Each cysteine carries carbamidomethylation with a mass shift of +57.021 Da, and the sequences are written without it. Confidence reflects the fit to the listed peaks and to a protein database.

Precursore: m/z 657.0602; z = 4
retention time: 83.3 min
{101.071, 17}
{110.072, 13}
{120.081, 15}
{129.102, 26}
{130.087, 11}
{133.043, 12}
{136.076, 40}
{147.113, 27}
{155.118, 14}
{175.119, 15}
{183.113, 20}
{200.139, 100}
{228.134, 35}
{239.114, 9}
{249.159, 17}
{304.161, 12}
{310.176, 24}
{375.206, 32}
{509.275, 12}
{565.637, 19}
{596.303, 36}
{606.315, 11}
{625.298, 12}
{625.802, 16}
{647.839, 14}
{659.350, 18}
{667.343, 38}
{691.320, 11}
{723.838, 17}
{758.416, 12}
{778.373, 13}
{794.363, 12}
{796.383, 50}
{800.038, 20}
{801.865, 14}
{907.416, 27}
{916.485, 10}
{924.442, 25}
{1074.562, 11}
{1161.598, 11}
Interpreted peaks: y1 = 147.113, y2 = 310.176, y4 = 509.275, y5 = 596.303, y6 = 667.343, y7 = 796.383, y8 = 924.442, y20(3+) = 800.038, b2 = 228.134, y1-H2O = 129.102, y1-NH3 = 130.087, y7-H2O = 778.373, y8-NH3 = 907.416, a2 = 200.139, immonium Q = 101.071, immonium C(cam) = 133.043, immonium Y = 136.076
Best match: NLSEENRDKLDNCLQEASAQYK
P(correct): 0.90
Modified residues: only the fixed ones
Elemental formula: C107H173N33O42S
Monoisotopic mass: 2624.2137 Da
Bond coverage: 8 of 21
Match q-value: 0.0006
Source protein: GH3 domain-containing protein (Ghdc, Q99J23)
Location: 451-472
Neutral mass: 2624.212 Da
Order taken from the database: N1-L2, S3-L14, A19-Q20

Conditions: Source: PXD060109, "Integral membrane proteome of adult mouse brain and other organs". The specimen is from Mus musculus. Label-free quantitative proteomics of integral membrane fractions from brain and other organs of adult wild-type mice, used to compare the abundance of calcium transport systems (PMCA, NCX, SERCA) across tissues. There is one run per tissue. Experimental condition: genotype: wild type; material: kidney; extract: integral membrane fraction (carbonate-extracted); time: adult. Protease used: trypsin.